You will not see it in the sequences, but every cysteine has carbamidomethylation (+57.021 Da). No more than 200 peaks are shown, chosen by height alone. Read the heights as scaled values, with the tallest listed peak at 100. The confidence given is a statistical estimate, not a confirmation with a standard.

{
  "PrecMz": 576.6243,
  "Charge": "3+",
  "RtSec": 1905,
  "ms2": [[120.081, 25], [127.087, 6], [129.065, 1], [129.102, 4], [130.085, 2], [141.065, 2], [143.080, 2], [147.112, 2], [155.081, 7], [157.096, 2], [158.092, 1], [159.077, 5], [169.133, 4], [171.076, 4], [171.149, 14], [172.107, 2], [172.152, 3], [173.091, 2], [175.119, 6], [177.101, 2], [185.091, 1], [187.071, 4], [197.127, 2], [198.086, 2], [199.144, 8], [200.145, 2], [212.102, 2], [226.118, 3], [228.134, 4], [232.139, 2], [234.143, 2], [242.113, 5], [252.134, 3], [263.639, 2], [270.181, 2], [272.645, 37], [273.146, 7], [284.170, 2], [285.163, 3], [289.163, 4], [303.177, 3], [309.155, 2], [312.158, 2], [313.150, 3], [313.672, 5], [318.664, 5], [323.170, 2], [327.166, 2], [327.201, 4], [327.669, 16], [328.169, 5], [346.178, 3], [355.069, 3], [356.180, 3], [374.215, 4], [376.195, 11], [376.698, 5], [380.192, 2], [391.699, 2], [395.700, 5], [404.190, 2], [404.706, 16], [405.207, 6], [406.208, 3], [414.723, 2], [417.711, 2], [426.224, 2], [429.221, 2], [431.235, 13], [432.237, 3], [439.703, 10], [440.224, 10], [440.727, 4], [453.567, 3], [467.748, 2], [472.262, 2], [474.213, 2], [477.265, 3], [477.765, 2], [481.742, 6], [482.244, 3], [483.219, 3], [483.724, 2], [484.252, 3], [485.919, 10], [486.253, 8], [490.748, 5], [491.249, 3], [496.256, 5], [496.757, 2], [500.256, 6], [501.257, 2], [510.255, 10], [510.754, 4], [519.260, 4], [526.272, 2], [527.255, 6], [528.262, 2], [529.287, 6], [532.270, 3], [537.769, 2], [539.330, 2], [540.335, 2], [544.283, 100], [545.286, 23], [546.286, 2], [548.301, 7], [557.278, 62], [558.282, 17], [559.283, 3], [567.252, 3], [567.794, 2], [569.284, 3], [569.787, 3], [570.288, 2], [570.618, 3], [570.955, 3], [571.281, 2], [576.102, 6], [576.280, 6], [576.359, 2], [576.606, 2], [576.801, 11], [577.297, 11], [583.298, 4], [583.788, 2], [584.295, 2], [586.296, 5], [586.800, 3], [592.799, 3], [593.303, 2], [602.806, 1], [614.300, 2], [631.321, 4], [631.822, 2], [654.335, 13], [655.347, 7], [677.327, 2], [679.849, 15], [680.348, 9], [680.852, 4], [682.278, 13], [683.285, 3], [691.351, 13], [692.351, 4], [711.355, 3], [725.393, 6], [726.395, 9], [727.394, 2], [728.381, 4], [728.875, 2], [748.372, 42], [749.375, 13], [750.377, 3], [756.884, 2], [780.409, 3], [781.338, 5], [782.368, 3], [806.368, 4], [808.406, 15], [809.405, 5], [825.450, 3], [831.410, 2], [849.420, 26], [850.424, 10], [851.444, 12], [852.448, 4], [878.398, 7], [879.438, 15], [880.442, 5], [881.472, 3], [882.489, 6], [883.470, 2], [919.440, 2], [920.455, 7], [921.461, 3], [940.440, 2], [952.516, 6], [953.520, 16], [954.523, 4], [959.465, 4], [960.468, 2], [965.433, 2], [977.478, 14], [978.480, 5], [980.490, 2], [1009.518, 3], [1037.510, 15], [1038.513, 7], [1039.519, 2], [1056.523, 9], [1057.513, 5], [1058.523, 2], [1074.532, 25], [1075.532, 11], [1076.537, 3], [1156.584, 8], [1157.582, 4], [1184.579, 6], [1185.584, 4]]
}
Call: GARGSAGPPGATGFP(+15.99)GAAGR
Chance of being right: 90%
Elemental formula: C72H114N26O24
Calculated monoisotopic mass: 1726.8499 Da
Mass error: +0.7 ppm
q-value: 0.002
Order taken from the database: G1-A2, G4-S5
Fragment ions: Imm-F (120.08), int(GP-CO) (127.09), b2 (129.07), int(SA-H2O) (141.07), int(AA) (143.08), int(GP) (155.08), y1-NH3 (158.09), int(SA) (159.08), int(P(+15.99)G) (171.08), int(AT) (173.09), y1 (175.12), int(AGP) (226.12), y2 (232.14), int(P(+15.99)GA) (242.11), int(GPP) (252.13), y6^2 (272.65), y6^2 isotope (273.15), b3 (285.16), y3 (303.18), int(GPPG) (309.16), int(SAGP) (313.15), b8-H2O^2 (318.66), int(AGPP) (323.17), int(PGAT) (327.17), b8^2 (327.67), b8^2 isotope (328.17), y7^2 (346.18), y4 (374.22), b9^2 (376.20), b9^2 isotope (376.70), b10-H2O^2 (395.70), b10^2 (404.71), b10^2 isotope (405.21), b5 (429.22), y5 (431.24), y5 isotope (432.24), b11^2 (440.22), b11^2 isotope (440.73), a6 (472.26), b12-H2O^2 (481.74), b12-H2O^2 isotope (482.24), b12^2 (490.75), b12^2 isotope (491.25), b6 (500.26), b6 isotope (501.26), b13-H2O^2 (510.26), b13-H2O^2 isotope (510.75), b13^2 (519.26), y6-NH3 (527.26), y6-NH3 isotope (528.26), a7 (529.29), y12^2 (537.77), y6 (544.28), y6 isotope (545.29), y6 2nd isotope (546.29), b7 (557.28), b7 isotope (558.28), b7 2nd isotope (559.28), precursor-H2O^3 (570.62), precursor-H2O^3 isotope (570.96), b14-H2O^2 (583.79), y13^2 (586.30), y13^2 isotope (586.80), b14^2 (592.80), b14^2 isotope (593.30), b8 (654.34), y7 (691.35), y7 isotope (692.35), y8 (748.37), y8 isotope (749.38), y8 2nd isotope (750.38), a10 (780.41), b10 (808.41), b10 isotope (809.41), y9-H2O (831.41), y9 (849.42), y9 isotope (850.42), a11 (851.44), a11 isotope (852.45), b11 (879.44), b11 isotope (880.44), y10 (920.46), y10 isotope (921.46), y11-H2O (959.47), y11-H2O isotope (960.47), y11 (977.48), y11 isotope (978.48), b12 (980.49), a13 (1009.52), b13 (1037.51), b13 isotope (1038.51), b13 2nd isotope (1039.52), y12-H2O (1056.52), y12-NH3 (1057.51), y12-NH3 isotope (1058.52), y12 (1074.53), y12 isotope (1075.53), y12 2nd isotope (1076.54), a14 (1156.58), a14 isotope (1157.58), b14 (1184.58), b14 isotope (1185.58)

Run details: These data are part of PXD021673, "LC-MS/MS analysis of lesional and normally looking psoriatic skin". The sample derives from Homo sapiens. Sample conditions: material: healthy skin; clinical group: healthy volunteer. Cleavage enzyme: trypsin. For these measurements the instrument was Q Exactive and fragmentation was done by HCD.